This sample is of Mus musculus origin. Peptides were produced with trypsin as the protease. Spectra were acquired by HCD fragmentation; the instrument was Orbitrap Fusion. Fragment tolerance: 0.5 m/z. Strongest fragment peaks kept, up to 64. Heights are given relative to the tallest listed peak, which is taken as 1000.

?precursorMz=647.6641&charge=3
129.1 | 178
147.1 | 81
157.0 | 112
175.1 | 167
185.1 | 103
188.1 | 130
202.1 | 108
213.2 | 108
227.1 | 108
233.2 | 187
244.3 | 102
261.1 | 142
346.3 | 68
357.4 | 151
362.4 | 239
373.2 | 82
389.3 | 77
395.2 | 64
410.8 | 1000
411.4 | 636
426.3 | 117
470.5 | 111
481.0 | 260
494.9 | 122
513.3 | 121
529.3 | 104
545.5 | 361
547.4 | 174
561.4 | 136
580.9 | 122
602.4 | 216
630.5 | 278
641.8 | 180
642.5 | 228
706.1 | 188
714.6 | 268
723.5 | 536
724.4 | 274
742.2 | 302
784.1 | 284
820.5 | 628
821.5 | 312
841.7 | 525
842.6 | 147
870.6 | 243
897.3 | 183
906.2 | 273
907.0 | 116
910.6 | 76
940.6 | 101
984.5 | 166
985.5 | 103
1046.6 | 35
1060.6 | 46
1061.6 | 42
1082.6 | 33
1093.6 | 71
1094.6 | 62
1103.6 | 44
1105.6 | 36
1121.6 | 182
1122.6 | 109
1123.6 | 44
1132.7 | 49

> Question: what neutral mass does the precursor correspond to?
By the relation M = (m/z − 1.00728) × 3, M is 1939.970 Da.

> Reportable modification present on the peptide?
No modification to report.

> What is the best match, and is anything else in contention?
* SNGSLHTLACHPPLSPGPR	very strong

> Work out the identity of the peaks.
175.1 is y1 | 185.1 is b2-NH3 | 202.1 is b2 | 346.3 is b4 | 362.4 is y7++ | 410.8 is y8++ | 426.3 is y4 | 513.3 is y5 | 561.4 is b11++ | 580.9 is y17+++ | 641.8 is precursor-H2O+++ | 706.1 is b14-H2O++ | 723.5 is y7 | 724.4 is y7 M+1 | 742.2 is y14++ | 820.5 is y8 | 821.5 is y8 M+1 | 841.7 is y16++ | 870.6 is y17++ | 984.5 is b10 | 985.5 is b10 M+1 | 1060.6 is y10 | 1103.6 is b11-H2O | 1121.6 is b11 | 1122.6 is b11 M+1

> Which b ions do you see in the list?
b2, b4, b10 and b11.

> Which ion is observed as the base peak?
m/z 410.8 is labelled y8++, which refers to the last 8 residues (PPLSPGPR), charge 2+.

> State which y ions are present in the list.
y1, y4, y5, y7, y8, y10, y14, y16 and y17.